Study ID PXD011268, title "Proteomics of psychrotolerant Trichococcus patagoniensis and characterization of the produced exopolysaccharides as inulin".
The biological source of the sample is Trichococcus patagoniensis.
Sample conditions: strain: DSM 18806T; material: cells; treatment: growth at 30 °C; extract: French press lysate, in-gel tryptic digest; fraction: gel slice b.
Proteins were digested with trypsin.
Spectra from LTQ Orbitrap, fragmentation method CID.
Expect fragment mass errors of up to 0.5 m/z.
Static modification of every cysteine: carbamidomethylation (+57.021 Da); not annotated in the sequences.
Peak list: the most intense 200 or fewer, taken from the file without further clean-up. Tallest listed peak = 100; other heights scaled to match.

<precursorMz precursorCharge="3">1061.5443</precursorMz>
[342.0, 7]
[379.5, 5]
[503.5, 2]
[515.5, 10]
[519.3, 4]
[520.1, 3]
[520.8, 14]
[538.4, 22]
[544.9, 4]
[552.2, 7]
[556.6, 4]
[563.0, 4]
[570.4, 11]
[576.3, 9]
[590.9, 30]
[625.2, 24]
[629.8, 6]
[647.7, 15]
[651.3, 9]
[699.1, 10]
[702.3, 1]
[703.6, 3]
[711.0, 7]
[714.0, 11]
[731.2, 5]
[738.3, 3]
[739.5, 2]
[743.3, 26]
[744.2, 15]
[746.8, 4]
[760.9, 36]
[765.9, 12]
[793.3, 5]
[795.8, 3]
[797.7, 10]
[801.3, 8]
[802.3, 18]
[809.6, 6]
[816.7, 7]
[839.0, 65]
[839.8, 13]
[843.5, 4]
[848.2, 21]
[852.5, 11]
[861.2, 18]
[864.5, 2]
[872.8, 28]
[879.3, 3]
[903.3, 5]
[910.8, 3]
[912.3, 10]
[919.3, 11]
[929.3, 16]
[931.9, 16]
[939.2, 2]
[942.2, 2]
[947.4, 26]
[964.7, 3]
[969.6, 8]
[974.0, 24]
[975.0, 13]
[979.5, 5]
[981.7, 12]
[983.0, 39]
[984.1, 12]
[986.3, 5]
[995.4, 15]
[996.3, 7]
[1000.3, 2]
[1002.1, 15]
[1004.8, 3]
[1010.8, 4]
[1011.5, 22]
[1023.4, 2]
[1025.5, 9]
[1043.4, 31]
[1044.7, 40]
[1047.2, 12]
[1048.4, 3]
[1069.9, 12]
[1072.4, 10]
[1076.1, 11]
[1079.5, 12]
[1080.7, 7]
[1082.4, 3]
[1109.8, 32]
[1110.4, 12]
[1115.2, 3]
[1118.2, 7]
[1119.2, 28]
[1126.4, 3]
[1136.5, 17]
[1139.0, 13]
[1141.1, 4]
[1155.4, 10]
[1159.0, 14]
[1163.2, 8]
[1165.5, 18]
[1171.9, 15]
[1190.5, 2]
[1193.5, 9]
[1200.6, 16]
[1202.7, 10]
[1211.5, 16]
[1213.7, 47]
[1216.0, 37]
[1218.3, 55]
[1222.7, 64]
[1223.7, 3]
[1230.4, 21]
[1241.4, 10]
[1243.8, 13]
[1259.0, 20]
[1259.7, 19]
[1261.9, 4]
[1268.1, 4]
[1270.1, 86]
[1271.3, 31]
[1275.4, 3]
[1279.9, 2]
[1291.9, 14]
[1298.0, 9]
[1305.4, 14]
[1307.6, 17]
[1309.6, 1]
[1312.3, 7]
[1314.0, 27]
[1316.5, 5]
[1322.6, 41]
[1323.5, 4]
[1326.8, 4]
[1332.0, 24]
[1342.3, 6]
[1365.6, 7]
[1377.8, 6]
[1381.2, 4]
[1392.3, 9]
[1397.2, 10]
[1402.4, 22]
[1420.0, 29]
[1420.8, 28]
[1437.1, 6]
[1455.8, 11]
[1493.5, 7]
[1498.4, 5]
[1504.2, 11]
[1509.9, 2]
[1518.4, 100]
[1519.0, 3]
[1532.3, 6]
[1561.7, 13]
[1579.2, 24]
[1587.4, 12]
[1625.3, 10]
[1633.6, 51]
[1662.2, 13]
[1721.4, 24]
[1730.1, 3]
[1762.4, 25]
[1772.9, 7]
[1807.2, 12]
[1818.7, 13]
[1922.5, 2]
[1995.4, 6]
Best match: YNLEQISVTGLNAETEPSAAALATLSEYVK
Probability: 90%
Modifications: none
Monoisotopic mass: 3181.6031 Da
Explained intensity: 32%
Bond coverage: 14 of 29
From protein: Zinc transport system substrate-binding protein (C8U37_1051, A0A2T5IMP8)
Position in protein: 228-257
Taxon: Trichococcus patagoniensis
Order not shown by the fragments: Y1-E4, T9-L11, N12-T15, E16-A19, L22-A23, S26-V29
Peak assignments: y(5) at 625.2, y(6) at 738.3, y(7) at 839.0, y(9) at 1023.4, y(11) at 1165.5, y(19) 2+ at 983.0, y(22) 2+ at 1118.2, y(24) 2+ at 1211.5, y(25) 2+ at 1268.1, y(26) 2+ at 1332.0, b(6) at 760.9, b(7) at 848.2, b(11) at 1218.3, b(15) at 1633.6, b(20) 2+ at 1044.7, b(24) 2+ at 1222.7, b(29) 2+ at 1518.4, y(13)-H2O at 1305.4, b(8)-H2O at 929.3, b(16)-H2O 2+ at 872.8, b(24)-H2O 2+ at 1213.7, b(26)-H2O 2+ at 1314.0, a(8) at 919.3, b(18) 2+ or y(19)-H2O 2+ at 974.0